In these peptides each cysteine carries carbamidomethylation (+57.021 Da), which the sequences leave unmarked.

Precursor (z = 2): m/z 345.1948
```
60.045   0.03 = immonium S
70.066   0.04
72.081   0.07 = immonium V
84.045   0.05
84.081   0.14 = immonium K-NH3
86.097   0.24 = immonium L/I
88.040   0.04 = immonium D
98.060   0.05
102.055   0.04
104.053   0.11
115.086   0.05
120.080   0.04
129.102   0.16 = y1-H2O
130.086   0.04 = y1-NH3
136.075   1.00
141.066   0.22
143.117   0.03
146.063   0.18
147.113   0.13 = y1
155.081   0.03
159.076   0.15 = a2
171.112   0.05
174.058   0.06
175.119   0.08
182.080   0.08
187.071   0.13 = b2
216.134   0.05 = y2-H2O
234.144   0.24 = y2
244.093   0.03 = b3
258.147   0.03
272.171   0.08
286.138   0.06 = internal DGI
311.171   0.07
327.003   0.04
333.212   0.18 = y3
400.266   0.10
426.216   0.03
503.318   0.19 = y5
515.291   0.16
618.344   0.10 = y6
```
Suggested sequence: ADGIVSK
Estimated confidence: very high, 99%
Modified residues: none
Theoretical neutral mass: 688.3756 Da
Error: -0.7 ppm
Intensity explained: 43%

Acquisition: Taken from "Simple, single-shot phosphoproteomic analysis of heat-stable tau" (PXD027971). Organisms in this study: Macaca mulatta and Rattus norvegicus. Sample conditions: material: dorsolateral prefrontal cortex; time: 7 years of age; age group: young; extract: heat-stable fraction, total lysate (unenriched). The digestion used trypsin. Instrument = Q Exactive.